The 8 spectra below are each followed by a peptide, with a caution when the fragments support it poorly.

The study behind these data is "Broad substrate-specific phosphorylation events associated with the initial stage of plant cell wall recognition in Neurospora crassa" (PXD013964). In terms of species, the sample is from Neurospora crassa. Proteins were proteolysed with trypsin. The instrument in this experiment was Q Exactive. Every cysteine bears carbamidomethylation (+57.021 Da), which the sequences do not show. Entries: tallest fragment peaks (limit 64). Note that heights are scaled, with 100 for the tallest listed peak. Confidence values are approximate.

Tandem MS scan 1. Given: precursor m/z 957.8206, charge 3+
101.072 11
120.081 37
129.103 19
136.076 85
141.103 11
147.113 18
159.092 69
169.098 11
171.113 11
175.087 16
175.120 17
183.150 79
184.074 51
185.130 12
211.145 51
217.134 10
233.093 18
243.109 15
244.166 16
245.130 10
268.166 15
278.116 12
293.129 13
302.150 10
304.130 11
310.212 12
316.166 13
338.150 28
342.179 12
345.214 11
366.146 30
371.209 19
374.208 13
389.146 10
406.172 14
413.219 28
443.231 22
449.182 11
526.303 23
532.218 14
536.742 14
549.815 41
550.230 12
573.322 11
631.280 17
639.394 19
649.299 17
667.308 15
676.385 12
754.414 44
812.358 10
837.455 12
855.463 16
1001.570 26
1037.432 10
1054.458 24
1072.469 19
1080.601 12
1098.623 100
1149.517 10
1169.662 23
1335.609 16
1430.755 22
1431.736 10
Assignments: 147.11 is y1 | 244.17 is y2 | 345.21 is y3 | 573.32 is y5 | 1001.57 is y9 | 1098.62 is y10 | 549.82 is y10 2+ | 1169.66 is y11 | 366.15 is b2 | 667.31 is b5 | 1072.47 is b8 | 129.10 is y1-H2O | 449.18 is b3-H2O | 550.23 is b4-H2O | 649.30 is b5-H2O | 812.36 is b6-H2O | 1054.46 is b8-H2O | 175.09 is a1 | 338.15 is a2 | 141.10 is int(AP-CO) | 169.10 is int(AP) | 171.11 is int(AV) | 183.15 is int(PI-CO) | 185.13 is int(AL) | 211.15 is int(PI) | 217.13 is int(PF-CO) | 243.11 is int(NQ) | 245.13 is int(PF) | 268.17 is int(VAP) | 278.12 is int(YN) | 316.17 is int(PFA) | 342.18 is int(PPF) | 374.21 is int(PIY) | 406.17 is int(YNQ) | 413.22 is int(APPF) | 526.30 is int(PPFAL) | 101.07 is imm(Q) | 120.08 is imm(F) | 136.08 is imm(Y) | 159.09 is imm(W)
Putative IDs:
1) W[Oxidation]YTTVYNQPIYSAVAPPFALLDTPK, 40%
2) anything else, 60%

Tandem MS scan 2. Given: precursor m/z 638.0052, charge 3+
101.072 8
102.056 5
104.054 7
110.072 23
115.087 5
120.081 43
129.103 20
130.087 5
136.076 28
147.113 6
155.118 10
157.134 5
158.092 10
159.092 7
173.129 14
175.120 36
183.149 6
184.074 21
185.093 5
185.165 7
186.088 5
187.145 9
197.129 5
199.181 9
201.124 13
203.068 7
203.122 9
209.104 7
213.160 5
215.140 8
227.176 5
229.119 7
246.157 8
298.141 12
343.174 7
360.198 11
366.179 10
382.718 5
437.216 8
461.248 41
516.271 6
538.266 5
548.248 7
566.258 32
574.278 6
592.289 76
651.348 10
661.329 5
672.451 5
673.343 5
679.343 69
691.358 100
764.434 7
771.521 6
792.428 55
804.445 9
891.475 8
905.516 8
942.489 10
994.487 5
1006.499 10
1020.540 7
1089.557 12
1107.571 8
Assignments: 175.12 is y1 | 246.16 is y2 | 360.20 is y3 | 461.25 is y4 | 592.29 is y5 | 691.36 is y6 | 804.45 is y7 | 891.48 is y8 | 1006.50 is y9 | 229.12 is b2 | 366.18 is b3 | 437.22 is b4 | 566.26 is b5 | 679.34 is b6 | 792.43 is b7 | 905.52 is b8 | 1020.54 is b9 | 1107.57 is b10 | 158.09 is y1-NH3 | 343.17 is y3-NH3 | 574.28 is y5-H2O | 673.34 is y6-H2O | 548.25 is b5-H2O | 661.33 is b6-H2O | 1089.56 is b10-H2O | 201.12 is a2 | 538.27 is a5 | 651.35 is a6 | 764.43 is a7 | 185.17 is int(IV-CO) | 186.09 is int(NA) | 199.18 is int(LI-CO) | 203.07 is int(DS) | 209.10 is int(HA) | 213.16 is int(IV) | 227.18 is int(LI) | 102.06 is imm(E) | 104.05 is imm(M) | 110.07 is imm(H)
Putative IDs:
1) LDHAELILDSIVMTNAR isolated at M+1, 99%
Species: Neurospora crassa
Residues the ladder does not order: L1-D2

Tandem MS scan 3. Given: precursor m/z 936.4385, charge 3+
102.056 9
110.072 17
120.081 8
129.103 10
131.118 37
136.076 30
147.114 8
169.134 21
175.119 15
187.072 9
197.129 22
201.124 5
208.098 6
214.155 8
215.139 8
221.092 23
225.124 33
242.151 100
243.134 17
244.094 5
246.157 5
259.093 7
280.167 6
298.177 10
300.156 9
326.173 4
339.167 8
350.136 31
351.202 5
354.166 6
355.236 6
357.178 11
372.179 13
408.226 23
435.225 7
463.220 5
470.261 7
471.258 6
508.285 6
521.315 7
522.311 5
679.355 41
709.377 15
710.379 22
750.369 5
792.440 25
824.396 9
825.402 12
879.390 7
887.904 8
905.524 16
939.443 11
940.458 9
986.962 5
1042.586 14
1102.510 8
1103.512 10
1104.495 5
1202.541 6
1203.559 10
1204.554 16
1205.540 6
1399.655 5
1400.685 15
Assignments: 175.12 is y1 | 246.16 is y2 | 508.29 is y4 | 679.36 is y6 | 792.44 is y7 | 905.52 is y8 | 1042.59 is y9 | 750.37 is y13 2+ | 887.90 is y15 2+ | 221.09 is b2 | 350.14 is b3 | 463.22 is b4 | 879.39 is y15-NH3 2+ | 435.23 is a4 | 300.16 is int(GEL) | 354.17 is int(ELE-H2O) | 372.18 is int(ELE) | 102.06 is imm(E) | 110.07 is imm(H) | 136.08 is imm(Y)
Putative IDs:
1) YGELEELVVCDNNNDHLIGNVYAR isolated at M+1, 98%
Species: Neurospora crassa
Residues the ladder does not order: Y1-G2, E5-V9, C10-D11, N12-D15, G19-N20, V21-Y22

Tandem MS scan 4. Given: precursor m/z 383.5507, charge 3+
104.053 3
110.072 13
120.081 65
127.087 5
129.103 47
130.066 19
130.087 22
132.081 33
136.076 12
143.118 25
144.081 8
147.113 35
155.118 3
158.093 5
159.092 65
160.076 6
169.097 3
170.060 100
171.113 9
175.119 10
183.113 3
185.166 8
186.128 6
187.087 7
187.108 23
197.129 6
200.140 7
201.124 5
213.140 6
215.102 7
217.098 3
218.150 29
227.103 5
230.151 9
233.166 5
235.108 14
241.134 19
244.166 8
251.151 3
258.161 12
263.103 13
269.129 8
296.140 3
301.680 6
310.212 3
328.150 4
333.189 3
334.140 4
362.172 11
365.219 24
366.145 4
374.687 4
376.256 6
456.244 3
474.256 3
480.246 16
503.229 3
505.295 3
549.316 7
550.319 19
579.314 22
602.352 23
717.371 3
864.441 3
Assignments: 147.11 is y1 | 376.26 is y3 | 505.30 is y4 | 602.35 is y5 | 301.68 is y5 2+ | 864.44 is y7 | 171.11 is b2 | 129.10 is y1-H2O | 130.09 is y1-NH3 | 143.12 is a2 | 328.15 is int(PET) | 456.24 is int(PETK) | 120.08 is imm(F)
Putative IDs:
1) IGLFDPETKK isolated at M+1, 99%
Species: Neurospora crassa
Residues the ladder does not order: I1-G2, F4-D5, T8-K9

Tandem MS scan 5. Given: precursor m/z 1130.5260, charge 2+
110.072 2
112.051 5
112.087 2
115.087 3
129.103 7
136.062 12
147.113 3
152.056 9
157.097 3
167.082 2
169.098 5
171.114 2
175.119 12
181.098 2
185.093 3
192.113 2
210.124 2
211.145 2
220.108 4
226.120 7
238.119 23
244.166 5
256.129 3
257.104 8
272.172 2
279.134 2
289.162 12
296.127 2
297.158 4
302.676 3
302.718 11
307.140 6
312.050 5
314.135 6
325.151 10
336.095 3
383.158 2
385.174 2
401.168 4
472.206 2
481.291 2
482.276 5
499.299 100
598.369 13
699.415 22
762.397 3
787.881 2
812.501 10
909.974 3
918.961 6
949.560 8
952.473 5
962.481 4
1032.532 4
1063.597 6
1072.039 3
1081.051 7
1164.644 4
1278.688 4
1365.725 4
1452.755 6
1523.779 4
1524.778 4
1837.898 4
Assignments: 175.12 is y1 | 289.16 is y3 | 499.30 is y5 | 598.37 is y6 | 699.42 is y7 | 812.50 is y8 | 949.56 is y9 | 1063.60 is y10 | 1164.64 is y11 | 1278.69 is y12 | 1365.73 is y13 | 1452.76 is y14 | 1523.78 is y15 | 762.40 is y15 2+ | 918.96 is y18 2+ | 962.48 is y19 2+ | 336.10 is b3 | 482.28 is y5-NH3 | 167.08 is b2-H3PO4 | 238.12 is b3-H3PO4 | 325.15 is b4-H3PO4 | 157.10 is int(SP-CO) | 169.10 is int(PA) | 171.11 is int(IG) | 185.09 is int(SP) | 211.15 is int(PI) | 256.13 is int(PAS) | 314.14 is int(PTD) | 385.17 is int(PTDA) | 401.17 is int(SPTD) | 472.21 is int(PTDAS) | 110.07 is imm(H) | 112.09 is imm(R-NH3) | 1524.78 is y15 iso1
Putative IDs:
1) S[Phospho]PASPTDASSNTNHLTVPIGGR isolated at M+1, 85%
2) SPAS[Phospho]PTDASSNTNHLTVPIGGR isolated at M+1, 10%
The site of the modification is ambiguous.
Species: Neurospora crassa
Residues the ladder does not order: S1-A3, P5-D7, P18-I19

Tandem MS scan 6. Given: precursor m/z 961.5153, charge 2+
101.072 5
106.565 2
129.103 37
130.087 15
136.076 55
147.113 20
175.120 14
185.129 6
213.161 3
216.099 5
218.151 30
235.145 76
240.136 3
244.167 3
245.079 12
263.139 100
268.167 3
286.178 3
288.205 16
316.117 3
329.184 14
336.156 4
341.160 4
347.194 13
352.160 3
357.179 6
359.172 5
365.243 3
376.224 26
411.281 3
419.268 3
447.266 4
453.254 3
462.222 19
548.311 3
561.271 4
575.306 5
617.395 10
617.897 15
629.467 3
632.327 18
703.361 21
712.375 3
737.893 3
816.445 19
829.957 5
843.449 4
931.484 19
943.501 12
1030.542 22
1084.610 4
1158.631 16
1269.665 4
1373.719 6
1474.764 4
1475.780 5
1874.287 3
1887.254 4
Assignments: 147.11 is y1 | 218.15 is y2 | 347.19 is y3 | 462.22 is y4 | 575.31 is y5 | 632.33 is y6 | 703.36 is y7 | 816.45 is y8 | 931.48 is y9 | 1030.54 is y10 | 1158.63 is y11 | 1373.72 is y13 | 1474.76 is y14 | 737.89 is y14 2+ | 829.96 is y16 2+ | 263.14 is b2 | 376.22 is b3 | 447.27 is b4 | 548.31 is b5 | 129.10 is y1-H2O | 130.09 is y1-NH3 | 329.18 is y3-H2O | 1269.67 is y12-NH3 | 843.45 is b16-H2O 2+ | 235.15 is a2 | 419.27 is a4 | 185.13 is int(IA) | 213.16 is int(VI) | 216.10 is int(SQ) | 245.08 is int(DE) | 268.17 is int(IAT-H2O) | 286.18 is int(IAT) | 316.12 is int(DEA) | 357.18 is int(DLAG) | 101.07 is imm(Q) | 136.08 is imm(Y) | 1475.78 is y14 iso1
Putative IDs:
1) YVIATSQKVDLAGIDEAK isolated at M+1, 99%
Species: Neurospora crassa
Residues the ladder does not order: Y1-V2, S6-Q7

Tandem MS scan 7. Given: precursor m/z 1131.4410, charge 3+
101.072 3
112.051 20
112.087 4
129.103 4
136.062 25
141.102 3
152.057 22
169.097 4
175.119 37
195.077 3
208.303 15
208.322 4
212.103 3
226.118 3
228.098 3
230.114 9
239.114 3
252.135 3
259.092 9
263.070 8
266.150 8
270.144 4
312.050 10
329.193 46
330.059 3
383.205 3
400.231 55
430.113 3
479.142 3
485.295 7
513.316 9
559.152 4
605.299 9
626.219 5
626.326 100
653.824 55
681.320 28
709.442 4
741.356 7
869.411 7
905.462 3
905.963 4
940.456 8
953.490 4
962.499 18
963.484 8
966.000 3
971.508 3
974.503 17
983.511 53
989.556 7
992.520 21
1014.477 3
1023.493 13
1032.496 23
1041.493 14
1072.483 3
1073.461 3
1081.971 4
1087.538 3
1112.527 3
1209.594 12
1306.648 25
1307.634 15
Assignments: 175.12 is y1 | 400.23 is y3 | 626.33 is y5 | 741.36 is y6 | 869.41 is y7 | 940.46 is y8 | 1041.49 is y9 | 1112.53 is y10 | 1209.59 is y11 | 605.30 is y11 2+ | 1306.65 is y12 | 653.82 is y12 2+ | 479.14 is b4 | 626.22 is b5 | 383.21 is y3-NH3 | 1023.49 is y9-H2O | 141.10 is int(PA-CO) | 169.10 is int(PA) | 212.10 is int(TQ-H2O) | 226.12 is int(QP) | 230.11 is int(TQ) | 252.14 is int(PAT-H2O) | 263.07 is int(M[Oxidation]D) | 266.15 is int(PPA) | 270.14 is int(PAT) | 101.07 is imm(Q) | 112.09 is imm(R-NH3)
Putative IDs:
1) SEM[Oxidation]DFDS[Phospho]DEDDTTGSTQQPPATAQDPEPQR isolated at M+1, 30%
2) SEM[Oxidation]DFDSDEDDTTGST[Phospho]QQPPATAQDPEPQR isolated at M+1, 20%
3) SEM[Oxidation]DFDSDEDDTTGS[Phospho]TQQPPATAQDPEPQR isolated at M+1, 15%
4) SEM[Oxidation]DFDSDEDDT[Phospho]TGSTQQPPATAQDPEPQR isolated at M+1, 10%
5) anything else, 25%
The site of the modification is ambiguous.

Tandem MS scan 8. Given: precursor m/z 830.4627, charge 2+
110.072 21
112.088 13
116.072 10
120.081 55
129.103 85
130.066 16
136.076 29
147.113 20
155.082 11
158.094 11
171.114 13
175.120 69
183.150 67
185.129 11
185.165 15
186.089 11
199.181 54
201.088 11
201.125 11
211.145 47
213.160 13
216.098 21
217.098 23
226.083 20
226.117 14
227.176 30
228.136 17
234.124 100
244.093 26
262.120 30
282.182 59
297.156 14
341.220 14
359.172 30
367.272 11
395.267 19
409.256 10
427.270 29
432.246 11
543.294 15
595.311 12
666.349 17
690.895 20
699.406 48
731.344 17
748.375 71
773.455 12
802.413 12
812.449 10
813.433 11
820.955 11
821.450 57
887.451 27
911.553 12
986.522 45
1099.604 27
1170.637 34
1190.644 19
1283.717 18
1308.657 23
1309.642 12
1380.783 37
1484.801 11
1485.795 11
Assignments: 175.12 is y1 | 748.38 is y6 | 699.41 is y12 2+ | 262.12 is b2 | 359.17 is b3 | 543.29 is b5 | 911.55 is b8 | 1484.80 is b13 | 158.09 is y1-NH3 | 731.34 is y6-NH3 | 887.45 is y7-NH3 | 986.52 is y8-NH3 | 1099.60 is y9-NH3 | 1170.64 is y10-NH3 | 1283.72 is y11-NH3 | 1380.78 is y12-NH3 | 690.90 is y12-NH3 2+ | 234.12 is a2 | 820.96 is parent-H2O 2+ | 821.45 is parent-NH3 2+ | 183.15 is int(PL-CO) | 185.13 is int(LA) | 185.17 is int(IV-CO) | 211.15 is int(PL) | 213.16 is int(IV) | 282.18 is int(PLA) | 395.27 is int(PLAI) | 112.09 is imm(R-NH3) | 120.08 is imm(F) | 1485.80 is b13 iso1
Putative IDs:
1) NFPLAIVRPSFQNR isolated at M+1, 85%
2) anything else, 15%
Species: Neurospora crassa
Residues the ladder does not order: N1-F2, L4-A5, I6-R8, P9-N13